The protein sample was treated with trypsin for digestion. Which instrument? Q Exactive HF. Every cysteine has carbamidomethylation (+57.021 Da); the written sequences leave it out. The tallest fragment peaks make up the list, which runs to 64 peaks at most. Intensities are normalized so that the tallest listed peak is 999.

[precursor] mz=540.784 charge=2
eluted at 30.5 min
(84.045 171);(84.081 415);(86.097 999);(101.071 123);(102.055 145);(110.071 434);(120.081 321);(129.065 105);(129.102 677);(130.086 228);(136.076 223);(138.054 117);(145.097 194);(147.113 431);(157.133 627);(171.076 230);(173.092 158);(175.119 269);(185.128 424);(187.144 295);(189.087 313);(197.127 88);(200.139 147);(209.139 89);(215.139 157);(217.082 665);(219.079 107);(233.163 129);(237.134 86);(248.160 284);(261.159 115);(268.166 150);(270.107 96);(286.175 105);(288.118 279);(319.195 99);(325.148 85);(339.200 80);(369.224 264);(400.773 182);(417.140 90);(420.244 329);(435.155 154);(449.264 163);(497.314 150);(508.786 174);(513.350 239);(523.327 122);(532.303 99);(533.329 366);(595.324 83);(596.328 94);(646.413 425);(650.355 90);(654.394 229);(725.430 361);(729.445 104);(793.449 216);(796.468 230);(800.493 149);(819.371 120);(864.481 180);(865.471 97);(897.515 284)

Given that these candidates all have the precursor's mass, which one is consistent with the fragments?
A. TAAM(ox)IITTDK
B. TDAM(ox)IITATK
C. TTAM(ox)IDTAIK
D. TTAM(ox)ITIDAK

Option: B; peptide: TDAM(ox)IITATK.

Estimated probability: 99%
Fragment ions:
y1 +K	147.11
y2 +T	248.16
y3 +A	319.20
y4 +T	420.24
y5 +I	533.33
y6 +I	646.41
y7 +M(ox)	793.45
y8 +A	864.48
b2 +TD	217.08
b3 +A	288.12
b4 +M(ox)	435.16
y1-H2O	129.10
y1-NH3	130.09
y7-CH4SO	729.45
b3-H2O	270.11
b4-H2O	417.14
a2	189.09
p-CH4SO^2	508.79
Imm-K-NH3	84.08
Imm-L/I	86.10
Looks chimeric with: ALTAAGLHVTK (2+, m/z 541.32): b2 185.13, b3 286.18, y6 654.39, y7 725.43, y8 796.47, y9 897.52